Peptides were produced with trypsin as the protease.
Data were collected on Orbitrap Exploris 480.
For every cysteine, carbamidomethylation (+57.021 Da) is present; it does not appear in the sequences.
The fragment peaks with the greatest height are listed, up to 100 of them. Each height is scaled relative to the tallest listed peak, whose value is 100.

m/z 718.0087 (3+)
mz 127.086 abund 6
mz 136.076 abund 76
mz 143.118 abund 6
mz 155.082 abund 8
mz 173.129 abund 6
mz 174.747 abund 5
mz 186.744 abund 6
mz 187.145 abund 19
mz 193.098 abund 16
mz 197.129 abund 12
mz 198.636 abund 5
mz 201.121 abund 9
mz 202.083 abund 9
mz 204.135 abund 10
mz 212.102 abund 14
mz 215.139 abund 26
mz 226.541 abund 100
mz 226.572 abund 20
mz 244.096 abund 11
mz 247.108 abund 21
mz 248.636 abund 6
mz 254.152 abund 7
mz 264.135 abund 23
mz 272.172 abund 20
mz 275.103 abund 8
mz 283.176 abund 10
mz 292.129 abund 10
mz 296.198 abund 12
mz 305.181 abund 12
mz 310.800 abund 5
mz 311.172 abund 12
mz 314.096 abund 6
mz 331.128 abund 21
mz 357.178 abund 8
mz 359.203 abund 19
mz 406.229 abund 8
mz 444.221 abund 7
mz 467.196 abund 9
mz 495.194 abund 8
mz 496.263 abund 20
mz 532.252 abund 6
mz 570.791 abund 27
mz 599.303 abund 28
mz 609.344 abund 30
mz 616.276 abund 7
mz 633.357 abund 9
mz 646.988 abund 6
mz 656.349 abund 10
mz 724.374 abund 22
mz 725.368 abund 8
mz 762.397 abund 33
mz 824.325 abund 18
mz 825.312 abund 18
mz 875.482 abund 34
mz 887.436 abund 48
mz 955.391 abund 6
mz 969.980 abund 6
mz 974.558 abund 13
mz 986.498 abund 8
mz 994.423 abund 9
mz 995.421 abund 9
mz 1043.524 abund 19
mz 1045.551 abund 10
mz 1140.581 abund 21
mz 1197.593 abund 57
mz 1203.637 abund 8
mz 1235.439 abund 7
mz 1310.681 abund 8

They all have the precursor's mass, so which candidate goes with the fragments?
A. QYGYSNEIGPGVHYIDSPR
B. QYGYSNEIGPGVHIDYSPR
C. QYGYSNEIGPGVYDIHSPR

C: QYGYSNEIGPGVYDIHSPR.

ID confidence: secure, 99%
Peak assignments:
- y2+, 272.172
- y3+, 359.203
- y4+, 496.263
- y4++, 248.636
- y5+, 609.344
- y5++, 305.181
- y6+, 724.374
- y7+, 887.436
- y7++, 444.221
- y8+, 986.498
- y9+, 1043.524
- y10+, 1140.581
- y10++, 570.791
- y11+, 1197.593
- y11++, 599.303
- y12+, 1310.681
- b2+, 292.129
- b2-NH3+, 275.103
- b7-H2O+, 824.325
- b7-NH3+, 825.312
- b9-H2O+, 994.423
- b9-NH3+, 995.421
- a2+, 264.135
- int. GP-CO, 127.086
- int. GP, 155.082
- int. SN, 202.083
- int. GPG, 212.102
- int. GPGV, 311.172
- int. NEI, 357.178
- imm(Y), 136.076
Likely also present: LTVTASSTTSGTAVIENLTTGK/3 at m/z 718.05, with y2+ 204.135, b2+ 215.139, y4+ 406.229, y6+ 633.357, y7+ 762.397, y8+ 875.482